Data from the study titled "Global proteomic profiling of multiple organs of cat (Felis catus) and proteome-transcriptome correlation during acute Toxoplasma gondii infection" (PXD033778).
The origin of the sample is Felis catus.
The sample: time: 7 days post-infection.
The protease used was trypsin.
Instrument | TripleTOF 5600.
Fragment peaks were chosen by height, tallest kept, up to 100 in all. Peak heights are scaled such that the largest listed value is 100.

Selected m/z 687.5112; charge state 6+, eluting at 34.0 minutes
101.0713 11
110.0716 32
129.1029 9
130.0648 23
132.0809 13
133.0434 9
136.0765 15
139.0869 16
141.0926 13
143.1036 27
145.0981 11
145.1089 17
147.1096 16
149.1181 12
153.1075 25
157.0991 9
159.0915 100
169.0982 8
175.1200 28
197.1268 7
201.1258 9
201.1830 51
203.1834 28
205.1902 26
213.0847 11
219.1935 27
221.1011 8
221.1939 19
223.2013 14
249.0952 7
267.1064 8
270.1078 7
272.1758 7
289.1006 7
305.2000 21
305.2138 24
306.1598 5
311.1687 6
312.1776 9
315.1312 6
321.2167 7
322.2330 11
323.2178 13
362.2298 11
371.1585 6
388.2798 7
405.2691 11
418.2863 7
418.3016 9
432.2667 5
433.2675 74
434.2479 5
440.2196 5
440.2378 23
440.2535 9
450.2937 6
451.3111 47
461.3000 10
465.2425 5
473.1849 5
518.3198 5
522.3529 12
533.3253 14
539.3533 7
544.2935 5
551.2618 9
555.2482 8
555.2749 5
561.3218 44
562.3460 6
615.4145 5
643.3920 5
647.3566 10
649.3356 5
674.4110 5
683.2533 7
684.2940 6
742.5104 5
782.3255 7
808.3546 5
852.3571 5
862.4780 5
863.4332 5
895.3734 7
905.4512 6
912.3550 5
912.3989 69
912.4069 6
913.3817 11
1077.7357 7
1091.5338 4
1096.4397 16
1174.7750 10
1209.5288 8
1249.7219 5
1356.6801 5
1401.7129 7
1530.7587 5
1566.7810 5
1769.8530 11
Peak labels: {"175.12": "y1 +R", "312.18": "y2 +H", "440.24": "y3 +Q", "684.29": "y5 +ED", "912.40": "y7 +PM", "1401.71": "y9 +GK[+304.2054]", "1530.76": "y10 +E", "433.27": "b1 +[+304.2054]-Q", "561.32": "b2 +Q", "674.41": "b3 +I", "1356.68": "b8", "1769.85": "b12", "895.37": "y7-NH3", "544.29": "b2-NH3", "1566.78": "b10-NH3", "405.27": "a1", "533.33": "a2", "315.13": "int(QAD)", "101.07": "imm. Q", "110.07": "imm. H", "133.04": "imm. C(cam)", "159.09": "imm. W", "305.21": "intact tag"}
Likeliest peptide: [+304.2054]-QQIC[+57.0215]QQEHVQADLFWLNFEGK[+304.2054]PMEDQHR
How sure: strong
Elemental formula: C167[13C]14H275N51[15N]2O53S2
Theoretical neutral mass: 4119.0305 Da
Precursor error: -1.7 ppm
Matched intensity: 38%
Backbone bonds with an ion: 12 of 27
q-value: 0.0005
Source protein: Ubiquitin-like protein ISG15 (ISG15, B3IX46)
Organism: Felis catus
Order taken from the database: C4-H8, V9-D12, L13-F18, G20-K21, P22-M23, E24-D25